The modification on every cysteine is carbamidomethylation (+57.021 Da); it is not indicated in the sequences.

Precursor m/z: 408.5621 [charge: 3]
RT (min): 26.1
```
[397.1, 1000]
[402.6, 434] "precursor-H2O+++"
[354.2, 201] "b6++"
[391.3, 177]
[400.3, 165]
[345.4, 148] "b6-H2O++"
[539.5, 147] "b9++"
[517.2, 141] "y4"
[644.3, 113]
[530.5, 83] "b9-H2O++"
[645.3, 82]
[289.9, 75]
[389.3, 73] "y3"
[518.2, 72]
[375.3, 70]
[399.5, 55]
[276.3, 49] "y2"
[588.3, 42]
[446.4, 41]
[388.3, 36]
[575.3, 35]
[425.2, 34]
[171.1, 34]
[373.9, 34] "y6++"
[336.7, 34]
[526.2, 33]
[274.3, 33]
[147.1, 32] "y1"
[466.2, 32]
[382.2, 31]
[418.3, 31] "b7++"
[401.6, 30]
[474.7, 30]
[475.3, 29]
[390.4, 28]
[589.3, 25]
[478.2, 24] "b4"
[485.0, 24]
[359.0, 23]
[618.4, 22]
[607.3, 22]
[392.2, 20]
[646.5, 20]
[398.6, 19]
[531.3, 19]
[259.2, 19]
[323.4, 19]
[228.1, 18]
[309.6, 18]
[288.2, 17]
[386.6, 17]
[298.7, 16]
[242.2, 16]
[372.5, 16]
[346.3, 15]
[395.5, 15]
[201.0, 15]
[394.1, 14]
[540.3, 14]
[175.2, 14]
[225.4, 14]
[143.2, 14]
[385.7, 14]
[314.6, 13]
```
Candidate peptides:
1. VHLQTQQLEK (prob. 0.99)
Mods: none
Matched intensity: 33%
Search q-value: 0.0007
Precursor neutral mass: 1222.664 Da
Order not fixed by the main ion series: V1-Q4, T5-Q6

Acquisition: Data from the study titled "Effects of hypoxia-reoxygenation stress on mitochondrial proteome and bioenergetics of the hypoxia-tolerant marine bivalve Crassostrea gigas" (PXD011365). Derived from Magallana gigas. Conditions of this sample: material: gill mitochondria; extract: phosphoprotein-enriched mitochondrial proteins. The peptides come from proteins digested with trypsin. Fragmentation was carried out by CID. Expect fragment mass errors of up to 0.5 m/z.